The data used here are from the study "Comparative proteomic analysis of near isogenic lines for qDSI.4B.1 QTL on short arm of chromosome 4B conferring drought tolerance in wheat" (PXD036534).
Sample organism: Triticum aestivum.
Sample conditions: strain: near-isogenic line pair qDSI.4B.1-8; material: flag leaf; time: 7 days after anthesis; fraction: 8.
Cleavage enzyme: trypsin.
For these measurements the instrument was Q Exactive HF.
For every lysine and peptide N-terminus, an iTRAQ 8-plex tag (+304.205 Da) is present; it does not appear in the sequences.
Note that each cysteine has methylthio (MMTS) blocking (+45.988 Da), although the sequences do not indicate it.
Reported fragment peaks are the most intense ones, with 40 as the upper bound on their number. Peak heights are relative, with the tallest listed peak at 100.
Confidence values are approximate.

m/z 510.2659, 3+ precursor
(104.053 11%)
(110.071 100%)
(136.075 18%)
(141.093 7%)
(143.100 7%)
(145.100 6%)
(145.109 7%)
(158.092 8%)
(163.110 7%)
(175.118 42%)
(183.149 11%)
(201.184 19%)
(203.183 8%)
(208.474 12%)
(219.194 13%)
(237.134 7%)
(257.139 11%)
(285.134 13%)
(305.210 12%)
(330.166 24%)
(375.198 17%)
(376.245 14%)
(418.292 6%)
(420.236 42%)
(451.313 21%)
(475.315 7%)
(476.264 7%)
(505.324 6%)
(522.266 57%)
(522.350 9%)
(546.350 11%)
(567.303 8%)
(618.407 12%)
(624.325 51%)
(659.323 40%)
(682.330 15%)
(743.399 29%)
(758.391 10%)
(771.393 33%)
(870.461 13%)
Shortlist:
#1 DFGFVHFAER (99%)
Modifications: only the fixed ones | Chemical formula: C65[13C]7H101N18[15N]O18 | Precursor mass error: -1.2 ppm | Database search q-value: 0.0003 | Order not shown by the fragments: A8-E9
Fragment annotation:
- y1, 175.12
- y3, 375.20
- y4, 522.27
- y5, 659.32
- y5++, 330.17
- y6, 758.39
- b1, 420.24
- b2, 567.30
- b3, 624.33
- b4, 771.39
- b5, 870.46
- y1-NH3, 158.09
- a4, 743.40
- int. VH, 237.13
- int. HF-CO, 257.14
- int. HF, 285.13
- imm H, 110.07
- tag ion, 305.21